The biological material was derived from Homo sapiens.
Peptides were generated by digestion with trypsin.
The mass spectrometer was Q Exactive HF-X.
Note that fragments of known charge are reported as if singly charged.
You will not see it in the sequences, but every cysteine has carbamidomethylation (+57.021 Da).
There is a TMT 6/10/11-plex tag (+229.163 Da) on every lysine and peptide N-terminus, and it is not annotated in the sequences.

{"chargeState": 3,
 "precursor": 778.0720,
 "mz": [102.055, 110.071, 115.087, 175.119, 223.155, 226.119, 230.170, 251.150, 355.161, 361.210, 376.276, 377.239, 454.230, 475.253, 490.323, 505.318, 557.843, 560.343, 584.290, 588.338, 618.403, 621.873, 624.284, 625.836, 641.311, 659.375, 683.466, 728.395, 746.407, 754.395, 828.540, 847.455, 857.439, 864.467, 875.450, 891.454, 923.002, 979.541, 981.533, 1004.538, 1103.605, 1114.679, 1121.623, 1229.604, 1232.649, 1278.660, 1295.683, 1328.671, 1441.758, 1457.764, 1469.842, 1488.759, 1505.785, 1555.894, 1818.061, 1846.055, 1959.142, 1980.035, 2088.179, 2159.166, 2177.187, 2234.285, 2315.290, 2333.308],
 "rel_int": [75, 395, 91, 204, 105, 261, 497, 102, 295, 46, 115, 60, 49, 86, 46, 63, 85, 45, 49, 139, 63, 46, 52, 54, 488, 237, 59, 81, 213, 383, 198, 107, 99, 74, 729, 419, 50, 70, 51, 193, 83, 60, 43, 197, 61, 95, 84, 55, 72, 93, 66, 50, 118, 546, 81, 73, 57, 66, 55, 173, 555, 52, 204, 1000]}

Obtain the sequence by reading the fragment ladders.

The precursor is at m/z 778.0720, its charge is 3+, and its neutral mass is 2331.194 Da.

y-ion ladder, read starting at the C-terminus, from H2O plus a proton (19.018):
y1 175.119: +156.101 = R
y? 584.290: +409.171 = a gap (residues unknown)
y? 641.311: +57.021 = G
y? 754.395: +113.084 = L/I
y? 891.454: +137.059 = H
y? 1004.538: +113.084 = L/I
y? 1103.605: +99.067 = V
y? 1232.649: +129.044 = E
y? 1457.764: +225.115 = a gap (could be P + Q, in either order)
Intact peptide (MH+) less the final y ion: 874.44 = a gap (residues unknown)

b ions: N-terminus first, starting mass one proton (1.007):
b1 361.210: +360.203 = M with the terminal +229.16
b2 475.253: +114.043 = N
b3 588.338: +113.085 = L/I
b4 659.375: +71.037 = A
b5 746.407: +87.032 = S
b6 875.450: +129.043 = E
b? 1229.604: +354.154 = a gap (residues unknown)
b? 1328.671: +99.067 = V
b? 1441.758: +113.087 = L/I

What the steps support is MNLASE[225.115]EVLHLG[409.171]R; they leave the rest open. Read L as L or I.

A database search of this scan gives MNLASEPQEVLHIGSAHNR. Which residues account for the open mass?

225.115: PQ, 225.111 by calculation
409.171: SAHN, 409.171 by calculation
Total: 2331.196 Da calculated, 2331.194 Da from the precursor.

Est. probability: 99%
Marked peaks:
| m/z | ion |
|---|---|
| 875.450 | b6 |
| 230.170 | cleaved tag |
| 641.311 | y6 |
| 891.454 | y8 |
| 110.071 | imm H |
| 754.395 | y7 |
| 355.161 | internal EPQ |
| 226.119 | internal PQ |
| 659.375 | b4 |
| 746.407 | b5 |
| 175.119 | y1 |
| 1229.604 | b9 |
| 1004.538 | y9 |
| 588.338 | b3 |
| 847.455 | a6 |
| 223.155 | internal LH-28 |
| 251.150 | internal LH |
| 857.439 | b6-18 |
| 1457.764 | y13 |
| 475.253 | b2 |
| 1103.605 | y10 |
| 728.395 | b5-18 |
| 102.055 | imm E |
| 1441.758 | b11 |
| 1232.649 | y11 |
| 1328.671 | b10 |
| 624.284 | y6-17 |
| 584.290 | y5 |
| 454.230 | internal PQEV |
| 361.210 | b1 |
| 560.343 | a3 |